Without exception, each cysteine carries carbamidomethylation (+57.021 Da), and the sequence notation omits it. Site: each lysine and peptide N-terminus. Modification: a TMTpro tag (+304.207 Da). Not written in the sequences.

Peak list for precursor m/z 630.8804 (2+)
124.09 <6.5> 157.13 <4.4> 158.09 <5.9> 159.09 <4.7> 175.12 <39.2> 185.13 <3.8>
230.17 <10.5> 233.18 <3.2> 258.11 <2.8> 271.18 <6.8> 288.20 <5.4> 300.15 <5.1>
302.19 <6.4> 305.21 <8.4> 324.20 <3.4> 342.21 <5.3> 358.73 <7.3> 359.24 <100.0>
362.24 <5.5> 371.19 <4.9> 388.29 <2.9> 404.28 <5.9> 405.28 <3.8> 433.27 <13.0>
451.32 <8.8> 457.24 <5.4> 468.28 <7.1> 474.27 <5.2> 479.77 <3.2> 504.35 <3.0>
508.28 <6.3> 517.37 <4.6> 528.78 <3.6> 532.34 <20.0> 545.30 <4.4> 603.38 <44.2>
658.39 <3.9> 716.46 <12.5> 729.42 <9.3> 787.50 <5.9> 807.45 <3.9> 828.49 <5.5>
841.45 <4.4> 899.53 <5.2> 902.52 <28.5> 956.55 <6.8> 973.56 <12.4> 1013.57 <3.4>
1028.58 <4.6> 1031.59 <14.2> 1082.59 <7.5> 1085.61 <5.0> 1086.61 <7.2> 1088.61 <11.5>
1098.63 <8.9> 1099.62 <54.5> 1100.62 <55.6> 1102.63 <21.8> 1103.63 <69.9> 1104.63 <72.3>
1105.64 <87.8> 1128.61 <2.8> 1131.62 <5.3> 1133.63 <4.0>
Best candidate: GAVAIADAIR
ID confidence: firm
PTMs: only the fixed ones; Molecular formula: C49[13C]7H98N14[15N]2O16; Calculated monoisotopic mass: 1259.7522 Da; Precursor error: -4.7 ppm; Measured neutral mass: 1259.746 Da
Assignments:
124.09 <6.5> [unassigned] 157.13 <4.4> [unassigned] 158.09 <5.9> [y1-NH3] 159.09 <4.7> [unassigned] 175.12 <39.2> [y1] 185.13 <3.8> [unassigned]
230.17 <10.5> [unassigned] 233.18 <3.2> [unassigned] 258.11 <2.8> [internal ADA] 271.18 <6.8> [y2-NH3] 288.20 <5.4> [y2] 300.15 <5.1> [internal IAD]
302.19 <6.4> [unassigned] 305.21 <8.4> [tag ion] 324.20 <3.4> [unassigned] 342.21 <5.3> [y3-NH3] 358.73 <7.3> [unassigned] 359.24 <100.0> [y3]
362.24 <5.5> [b1] 371.19 <4.9> [internal AIAD] 388.29 <2.9> [unassigned] 404.28 <5.9> [unassigned] 405.28 <3.8> [a2] 433.27 <13.0> [b2]
451.32 <8.8> [unassigned] 457.24 <5.4> [y4-NH3] 468.28 <7.1> [unassigned] 474.27 <5.2> [y4] 479.77 <3.2> [unassigned] 504.35 <3.0> [a3]
508.28 <6.3> [unassigned] 517.37 <4.6> [unassigned] 528.78 <3.6> [unassigned] 532.34 <20.0> [b3] 545.30 <4.4> [y5] 603.38 <44.2> [b4]
658.39 <3.9> [y6] 716.46 <12.5> [b5] 729.42 <9.3> [y7] 787.50 <5.9> [b6] 807.45 <3.9> [unassigned] 828.49 <5.5> [y8]
841.45 <4.4> [unassigned] 899.53 <5.2> [y9] 902.52 <28.5> [b7] 956.55 <6.8> [unassigned] 973.56 <12.4> [b8] 1013.57 <3.4> [unassigned]
1028.58 <4.6> [unassigned] 1031.59 <14.2> [unassigned] 1082.59 <7.5> [unassigned] 1085.61 <5.0> [unassigned] 1086.61 <7.2> [unassigned] 1088.61 <11.5> [unassigned]
1098.63 <8.9> [unassigned] 1099.62 <54.5> [unassigned] 1100.62 <55.6> [unassigned] 1102.63 <21.8> [unassigned] 1103.63 <69.9> [unassigned] 1104.63 <72.3> [unassigned]
1105.64 <87.8> [unassigned] 1128.61 <2.8> [unassigned] 1131.62 <5.3> [unassigned] 1133.63 <4.0> [unassigned]

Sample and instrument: The sample analysed here came from Homo sapiens. Digestion: trypsin. Instrument: Orbitrap Fusion Lumos, HCD.